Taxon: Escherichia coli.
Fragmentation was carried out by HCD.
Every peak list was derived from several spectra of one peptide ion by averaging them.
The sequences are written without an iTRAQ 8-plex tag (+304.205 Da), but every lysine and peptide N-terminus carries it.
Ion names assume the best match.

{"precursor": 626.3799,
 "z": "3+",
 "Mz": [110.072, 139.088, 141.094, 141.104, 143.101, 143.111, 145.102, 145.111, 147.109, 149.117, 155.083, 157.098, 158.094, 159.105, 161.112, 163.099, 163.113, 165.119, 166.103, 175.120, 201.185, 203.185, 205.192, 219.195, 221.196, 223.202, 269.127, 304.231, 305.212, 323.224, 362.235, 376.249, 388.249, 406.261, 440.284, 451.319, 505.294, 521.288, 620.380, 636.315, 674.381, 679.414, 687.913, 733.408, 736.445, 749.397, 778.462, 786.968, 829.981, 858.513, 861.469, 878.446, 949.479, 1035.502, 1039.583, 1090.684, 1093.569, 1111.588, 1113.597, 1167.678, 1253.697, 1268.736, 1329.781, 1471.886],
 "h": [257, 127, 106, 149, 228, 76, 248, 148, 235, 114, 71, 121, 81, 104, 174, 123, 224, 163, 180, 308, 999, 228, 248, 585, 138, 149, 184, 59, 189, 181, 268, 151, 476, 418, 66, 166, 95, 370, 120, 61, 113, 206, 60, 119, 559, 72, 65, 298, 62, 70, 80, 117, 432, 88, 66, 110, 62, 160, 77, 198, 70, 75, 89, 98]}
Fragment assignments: 451.319 (y1), 679.414 (y3), 1090.684 (y7), 687.913 (y10++), 1471.886 (y11), 736.445 (y11++), 406.261 (b1), 674.381 (b4), 858.513 (b6), 620.380 (prec-H2O+++), 305.212 (whole tag)
Top hit: TPGNIAAIRPMK (confidence 0.99)
Modified residues: only the fixed ones
Formula: C69[13C]14H145N23[15N]2O21S
Calculated mass: 1876.1178 Da
Matched intensity: 18%
Cleavages seen: 7 of 11
Source protein: Cell shape-determining protein MreB (mreB, P0A9X4)
Residues: 66-77
Residues whose order the peaks leave open: G3-N4, A7-R9, P10-M11